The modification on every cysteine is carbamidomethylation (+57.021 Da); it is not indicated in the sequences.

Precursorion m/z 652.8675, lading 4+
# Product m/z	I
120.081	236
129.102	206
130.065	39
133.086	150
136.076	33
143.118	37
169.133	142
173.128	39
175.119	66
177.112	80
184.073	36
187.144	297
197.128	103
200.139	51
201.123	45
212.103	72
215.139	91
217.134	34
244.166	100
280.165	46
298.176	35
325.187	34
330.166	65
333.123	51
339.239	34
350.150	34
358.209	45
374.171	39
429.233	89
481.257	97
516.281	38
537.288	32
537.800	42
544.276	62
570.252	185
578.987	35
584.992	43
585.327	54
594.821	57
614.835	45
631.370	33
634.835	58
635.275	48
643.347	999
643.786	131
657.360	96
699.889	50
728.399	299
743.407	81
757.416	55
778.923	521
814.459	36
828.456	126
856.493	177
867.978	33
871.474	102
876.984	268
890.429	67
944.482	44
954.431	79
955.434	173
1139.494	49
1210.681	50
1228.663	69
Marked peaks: 175.119 y1 +R; 537.288 y4 +PHQ; 481.257 y8^2; 537.800 y9^2 +L; 594.821 y10^2 +N; 643.347 y11^2 +P; 429.233 y11^3; 699.889 y12^2 +L; 728.399 y13^2 +G; 778.923 y14^2 +T; 828.456 y15^2 +V; 876.984 y16^2 +P; 584.992 y16^3; 200.139 b2 +AK; 743.407 b7; 856.493 b8 +L; 1210.681 b12; 944.482 y8-NH3; 634.835 y11-NH3^2; 867.978 y16-H2O^2; 280.165 b3-NH3; 169.133 int. PV-CO; 173.128 int. VT-CO; 197.128 int. PV; 201.123 int. VT; 212.103 int. PN; 298.176 int. PVT; 325.187 int. LPN; 374.171 int. PFE; 544.276 int. PFEGL; 657.360 int. PFEGLL; 120.081 F immonium; 585.327 y16^3+i
Suggested sequence: AKPFEGLLPVTGLPNLPGNRPHQR (prob. 99%)
Modified residues: none
Molecular formula: C118H190N36O31
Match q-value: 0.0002
Source protein: Acetyl CoA carboxylase (A0A0F7SL53)
Protein positions: 756-779
Residues whose order the peaks leave open: A1-K2, P3-L7, P17-R20, P21-Q23

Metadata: Sample source (organism): Phaffia rhodozyma. Recorded for this sample: strain: CBS 6938; genotype: wild type; material: cells; time: 12 h culture; extract: K-ε-GG ubiquitin remnant peptide enrichment. Proteolysis: trypsin. Recorded with HCD fragmentation (instrument: Q Exactive HF-X).